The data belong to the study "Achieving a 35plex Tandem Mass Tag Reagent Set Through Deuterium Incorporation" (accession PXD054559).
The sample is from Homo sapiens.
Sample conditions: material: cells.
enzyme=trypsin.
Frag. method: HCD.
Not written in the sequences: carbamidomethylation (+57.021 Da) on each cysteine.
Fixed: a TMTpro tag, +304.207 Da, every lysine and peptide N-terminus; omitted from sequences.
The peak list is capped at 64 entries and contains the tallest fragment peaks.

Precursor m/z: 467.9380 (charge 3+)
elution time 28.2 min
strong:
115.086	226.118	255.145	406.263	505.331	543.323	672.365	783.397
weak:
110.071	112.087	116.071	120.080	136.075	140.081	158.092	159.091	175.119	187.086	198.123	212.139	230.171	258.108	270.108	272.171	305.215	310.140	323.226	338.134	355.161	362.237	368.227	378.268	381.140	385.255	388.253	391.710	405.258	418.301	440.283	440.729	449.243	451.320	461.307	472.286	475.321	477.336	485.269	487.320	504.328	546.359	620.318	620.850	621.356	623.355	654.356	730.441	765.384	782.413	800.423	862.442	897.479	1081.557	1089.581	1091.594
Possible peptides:
1. TVPQEASLPR (99%)
Formula: C55[13C]7H105N15[15N]2O19 | Mass error: -1.9 ppm | Explained intensity: 73% | Cleavages seen: 9 of 9 | Species: Homo sapiens | Termini: one end was not made by the enzyme | Order taken from the database: none
Interpreted peaks: 175.119 (y(1)); 272.171 (y(2)); 385.255 (y(3)); 472.286 (y(4)); 543.323 (y(5)); 672.365 (y(6)); 800.423 (y(7)); 897.479 (y(8)); 449.243 (y(8)^2+); 406.263 (b(1)); 505.331 (b(2)); 730.441 (b(4)); 158.092 (y(1)-NH3); 255.145 (y(2)-NH3); 368.227 (y(3)-NH3); 654.356 (y(6)-H2O); 782.413 (y(7)-H2O); 783.397 (y(7)-NH3); 391.710 (y(7)-H2O^2+); 440.729 (y(8)-NH3^2+); 487.320 (b(2)-H2O); 378.268 (a(1)); 477.336 (a(2)); 198.123 (int. PQ-CO); 226.118 (int. PQ); 258.108 (int. QE); 355.161 (int. PQE); 112.087 (imm(R-NH3)); 305.215 (intact tag)